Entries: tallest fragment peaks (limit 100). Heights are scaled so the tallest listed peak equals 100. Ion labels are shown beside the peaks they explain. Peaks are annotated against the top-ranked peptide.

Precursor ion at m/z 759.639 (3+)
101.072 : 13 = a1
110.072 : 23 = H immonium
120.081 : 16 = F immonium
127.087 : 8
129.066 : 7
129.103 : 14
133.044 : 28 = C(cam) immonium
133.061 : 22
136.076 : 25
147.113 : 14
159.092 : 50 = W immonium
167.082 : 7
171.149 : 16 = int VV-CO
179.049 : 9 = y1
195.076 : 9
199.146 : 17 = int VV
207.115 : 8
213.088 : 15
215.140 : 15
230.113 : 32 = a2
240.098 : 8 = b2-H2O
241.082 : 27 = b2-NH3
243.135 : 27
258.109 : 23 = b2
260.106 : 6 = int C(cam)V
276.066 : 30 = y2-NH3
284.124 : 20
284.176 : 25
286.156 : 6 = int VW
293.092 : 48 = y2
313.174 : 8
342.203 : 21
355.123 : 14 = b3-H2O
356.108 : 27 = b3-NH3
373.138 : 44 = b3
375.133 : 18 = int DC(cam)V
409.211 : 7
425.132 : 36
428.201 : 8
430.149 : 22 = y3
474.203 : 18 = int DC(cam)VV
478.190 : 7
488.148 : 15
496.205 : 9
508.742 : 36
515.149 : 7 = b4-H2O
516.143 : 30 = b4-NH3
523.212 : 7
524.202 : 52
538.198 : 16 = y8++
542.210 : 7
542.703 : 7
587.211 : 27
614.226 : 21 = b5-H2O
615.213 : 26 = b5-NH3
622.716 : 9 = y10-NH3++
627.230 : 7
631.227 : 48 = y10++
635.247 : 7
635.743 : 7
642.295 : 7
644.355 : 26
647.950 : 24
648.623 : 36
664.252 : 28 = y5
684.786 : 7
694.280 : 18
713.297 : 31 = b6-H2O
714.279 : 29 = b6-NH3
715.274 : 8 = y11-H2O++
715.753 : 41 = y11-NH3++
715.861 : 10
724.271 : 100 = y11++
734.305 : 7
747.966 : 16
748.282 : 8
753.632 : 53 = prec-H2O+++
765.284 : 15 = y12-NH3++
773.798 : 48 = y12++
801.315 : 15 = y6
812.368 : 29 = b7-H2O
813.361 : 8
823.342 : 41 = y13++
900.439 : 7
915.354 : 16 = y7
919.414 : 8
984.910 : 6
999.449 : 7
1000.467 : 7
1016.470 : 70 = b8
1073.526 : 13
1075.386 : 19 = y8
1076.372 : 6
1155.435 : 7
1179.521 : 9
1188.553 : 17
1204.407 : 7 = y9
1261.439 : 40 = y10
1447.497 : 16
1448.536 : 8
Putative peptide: QEDC(cam)VVVWGEC(cam)NHSFHNC(cam) (0.99)
Modifications: carbamidomethylation on C4, carbamidomethylation on C11 and carbamidomethylation on C18 | Elemental formula: C94H133N29O32S3 | Calculated monoisotopic mass: 2275.8834 Da | From protein: RING-box protein 2 (RNF7, Q9UBF6) | Precursor neutral mass: 2275.895 Da | Residues whose order the peaks leave open: Q1-E2, C4-V5, S14-F15

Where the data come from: The material is from Homo sapiens. Sample conditions: material: colorectal tissue, microdissected cells (FFPE); clinical group: adenoma. The experiment used HCD for fragmentation.